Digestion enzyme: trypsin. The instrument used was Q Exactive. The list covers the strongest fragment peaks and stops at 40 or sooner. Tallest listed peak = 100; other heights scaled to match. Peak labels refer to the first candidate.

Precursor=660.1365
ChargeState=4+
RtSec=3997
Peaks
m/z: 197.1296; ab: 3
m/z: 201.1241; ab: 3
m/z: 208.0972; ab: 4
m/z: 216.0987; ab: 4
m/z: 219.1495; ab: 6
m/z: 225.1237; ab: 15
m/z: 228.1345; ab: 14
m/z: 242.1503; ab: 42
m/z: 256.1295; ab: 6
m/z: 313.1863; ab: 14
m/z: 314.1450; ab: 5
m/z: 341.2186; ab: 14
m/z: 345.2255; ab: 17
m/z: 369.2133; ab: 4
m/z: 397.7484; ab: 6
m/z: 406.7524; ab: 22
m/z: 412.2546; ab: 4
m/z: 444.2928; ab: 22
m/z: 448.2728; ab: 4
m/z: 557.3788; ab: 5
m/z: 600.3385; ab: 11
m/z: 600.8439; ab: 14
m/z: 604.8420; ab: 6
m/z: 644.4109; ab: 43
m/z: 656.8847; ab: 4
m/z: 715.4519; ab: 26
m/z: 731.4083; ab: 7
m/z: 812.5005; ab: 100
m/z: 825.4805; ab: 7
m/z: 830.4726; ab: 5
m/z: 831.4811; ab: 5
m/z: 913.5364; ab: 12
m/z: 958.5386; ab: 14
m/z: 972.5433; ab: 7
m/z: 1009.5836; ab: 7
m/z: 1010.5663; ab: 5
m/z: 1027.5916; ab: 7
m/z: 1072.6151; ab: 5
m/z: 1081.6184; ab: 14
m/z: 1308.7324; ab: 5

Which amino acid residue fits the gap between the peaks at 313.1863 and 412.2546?
The separation is 99.0683, consistent with valine (V) at residue mass 99.0684.

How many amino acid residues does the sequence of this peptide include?
It has 25 residues.

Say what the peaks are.
345.23 [y3 +GLR], 444.29 [y4 +V], 557.38 [y5 +L], 644.41 [y6 +S], 715.45 [y7 +A], 812.50 [y8 +P], 406.75 [y8^2], 913.54 [y9 +T], 1027.59 [y10 +N], 242.15 [b2 +LQ], 313.19 [b3 +A], 412.25 [b4 +V], 825.48 [b8], 972.54 [b9 +F], 600.34 [b11^2 +VQ], 656.88 [b12^2 +L], 397.75 [y8-18^2], 448.27 [y9-18^2], 1009.58 [y10-18], 1010.57 [y10-17], 604.84 [y12-18^2], 1308.73 [y13-17], 225.12 [b2-17], 201.12 [int SL], 216.10 [int NT], 228.13 [int VQ], 256.13 [int PAS], 314.15 [int QAN], 341.22 [int VQL], 369.21 [int PASL], 600.84 [b11^2 iso1]

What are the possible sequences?
LQAVDKGLFVQLVQANTPASLVGLR
Match probability: 99%
Lower-ranked matches: n/a

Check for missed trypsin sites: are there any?
1, after K6.

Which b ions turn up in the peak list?
b2, b3, b4, b8, b9, b11 and b12.

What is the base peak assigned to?
Peak m/z 812.5005 -> y8: the last 8 residues (PASLVGLR), charge 1+.